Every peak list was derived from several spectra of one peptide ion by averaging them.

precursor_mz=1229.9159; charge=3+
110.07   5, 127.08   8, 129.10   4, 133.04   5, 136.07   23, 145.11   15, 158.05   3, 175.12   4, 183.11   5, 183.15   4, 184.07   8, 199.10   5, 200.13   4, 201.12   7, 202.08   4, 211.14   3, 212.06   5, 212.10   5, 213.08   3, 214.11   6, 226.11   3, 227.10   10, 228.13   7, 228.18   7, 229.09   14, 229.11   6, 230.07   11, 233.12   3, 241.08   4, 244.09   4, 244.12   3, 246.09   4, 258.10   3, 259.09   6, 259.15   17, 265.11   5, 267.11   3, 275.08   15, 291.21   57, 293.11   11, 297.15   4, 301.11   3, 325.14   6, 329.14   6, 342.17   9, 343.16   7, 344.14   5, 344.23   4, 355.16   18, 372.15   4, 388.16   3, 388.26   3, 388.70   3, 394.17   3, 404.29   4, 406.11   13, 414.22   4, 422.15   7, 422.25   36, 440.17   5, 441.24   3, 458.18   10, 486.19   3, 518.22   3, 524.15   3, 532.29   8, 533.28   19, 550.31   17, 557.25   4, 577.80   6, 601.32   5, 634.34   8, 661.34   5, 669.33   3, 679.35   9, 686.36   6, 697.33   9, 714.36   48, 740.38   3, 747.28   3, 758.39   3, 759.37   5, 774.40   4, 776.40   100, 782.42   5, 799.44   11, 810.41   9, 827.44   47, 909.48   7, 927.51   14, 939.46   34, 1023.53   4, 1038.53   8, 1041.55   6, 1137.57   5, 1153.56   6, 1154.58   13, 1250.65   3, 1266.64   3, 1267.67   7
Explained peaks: y1 +K[iTRAQ4plex] = 291.21 | y2 +M = 422.25 | y3 +Q = 550.31 | y4 +E = 679.35 | y5 +P = 776.40 | y5^2+ = 388.70 | y6 +Y = 939.46 | y7 +V = 1038.53 | y8 +D = 1153.56 | y9 +L = 1266.64 | b1 +[iTRAQ4plex]-N = 259.15 | b5 = 714.36 | b6 +L = 827.44 | b9 +VNN = 1154.58 | b10 +I = 1267.67 | y3-H2O = 532.29 | y3-NH3 = 533.28 | y4-H2O = 661.34 | y5-H2O = 758.39 | y5-NH3 = 759.37 | b5-NH3 = 697.33 | b6-NH3 = 810.41 | b7-NH3 = 909.48 | b8-NH3 = 1023.53 | b9-NH3 = 1137.57 | b10-NH3 = 1250.65 | a2 = 344.23 | a5 = 686.36 | a6 = 799.44 | int PE-CO = 199.10 | int IN-CO = 200.13 | int EV-CO = 201.12 | int ND-CO = 202.08 | int VN = 214.11 | int PE = 227.10 | int IN = 228.13 | int NN = 229.09 | int EV = 229.11 | int ND = 230.07 | int EE-H2O = 241.08 | int NM = 246.09 | int EQ = 258.10 | int EE = 259.09 | int YE-CO = 265.11 | int C[Carbamidomethyl]N = 275.08 | int YE = 293.11 | int EVN-H2O = 325.14 | int VND = 329.14 | int INN = 342.17 | int EVN = 343.16 | int DLD = 344.14 | int PEQ = 355.16 | int NIC[Carbamidomethyl] = 388.16 | int C[Carbamidomethyl]NM = 406.11 | int YEE = 422.15 | int NNLV = 441.24 | int EVND = 458.18 | int PEQM = 486.19 | int YPEQ = 518.22 | imm(C(cam)) = 133.04 | imm(Y) = 136.07 | tag ion = 145.11
Match: [iTRAQ4plex]-NINNNLVNNIC[Carbamidomethyl]NMYEEVNDLDVYPEQMK[iTRAQ4plex], 0.99
Matched intensity: 81%; Backbone bonds with an ion: 14 of 27; Stretches of unproven order: I2-N5, V7-N9, C11-D19

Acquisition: Sample organism: Plasmodium falciparum. The fragments were produced by HCD.